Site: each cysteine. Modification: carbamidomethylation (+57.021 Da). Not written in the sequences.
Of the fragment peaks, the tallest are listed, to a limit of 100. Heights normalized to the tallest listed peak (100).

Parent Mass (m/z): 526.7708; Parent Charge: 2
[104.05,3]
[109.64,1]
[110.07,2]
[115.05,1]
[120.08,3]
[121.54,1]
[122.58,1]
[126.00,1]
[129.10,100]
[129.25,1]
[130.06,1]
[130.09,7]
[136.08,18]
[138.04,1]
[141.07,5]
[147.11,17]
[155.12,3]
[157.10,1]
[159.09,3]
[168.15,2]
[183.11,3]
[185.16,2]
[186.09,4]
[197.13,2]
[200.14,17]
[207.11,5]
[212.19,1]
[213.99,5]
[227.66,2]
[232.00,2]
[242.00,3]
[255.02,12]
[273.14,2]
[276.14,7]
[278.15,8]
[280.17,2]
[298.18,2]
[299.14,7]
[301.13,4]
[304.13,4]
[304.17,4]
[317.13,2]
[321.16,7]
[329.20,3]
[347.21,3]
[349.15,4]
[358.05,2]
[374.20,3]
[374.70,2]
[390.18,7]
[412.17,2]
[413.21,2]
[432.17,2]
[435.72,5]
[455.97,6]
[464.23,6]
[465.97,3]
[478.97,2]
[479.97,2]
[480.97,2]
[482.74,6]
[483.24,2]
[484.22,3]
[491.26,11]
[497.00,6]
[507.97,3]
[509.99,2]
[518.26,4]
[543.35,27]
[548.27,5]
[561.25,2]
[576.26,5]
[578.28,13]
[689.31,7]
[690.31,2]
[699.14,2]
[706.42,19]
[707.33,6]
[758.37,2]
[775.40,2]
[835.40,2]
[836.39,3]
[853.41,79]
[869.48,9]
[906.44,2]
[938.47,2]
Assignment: AKFQNWMK (99%)
Calculated monoisotopic mass: 1051.5273 Da
Error: -0.3 ppm
Intensity explained: 56%
Bond coverage: 7 of 7
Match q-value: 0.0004
Protein's organism: Homo sapiens
Neutral mass: 1051.527 Da
Fragment ions:
129.10	y1-H2O+
853.41	y6+
200.14	b2+
147.11	y1+
578.28	y4+
491.26	y7++
278.15	y2+
390.18	int. FQN
130.09	y1-NH3+
689.31	y5-NH3+
482.74	y7-NH3++
464.23	y3+
576.26	int. FQNW
518.26	prec-NH3++
120.08	immonium F
347.21	b3+
159.09	immonium W
104.05	immonium M
183.11	b2-NH3+
329.20	b3-H2O+
906.44	b7+
758.37	b6-NH3+
561.25	y4-NH3+
432.17	int. NWM

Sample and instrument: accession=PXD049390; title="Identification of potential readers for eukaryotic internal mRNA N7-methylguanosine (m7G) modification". The biological material was derived from Homo sapiens. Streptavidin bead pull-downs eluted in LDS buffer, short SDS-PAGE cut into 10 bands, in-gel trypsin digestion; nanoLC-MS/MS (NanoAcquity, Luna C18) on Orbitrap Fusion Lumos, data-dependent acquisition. Sample conditions: strain: HepG2; material: cell lysate; extract: biotinylated RNA probe streptavidin pull-down; fraction: gel band 04. The sample was digested using trypsin. Spectra were acquired on Orbitrap Fusion Lumos.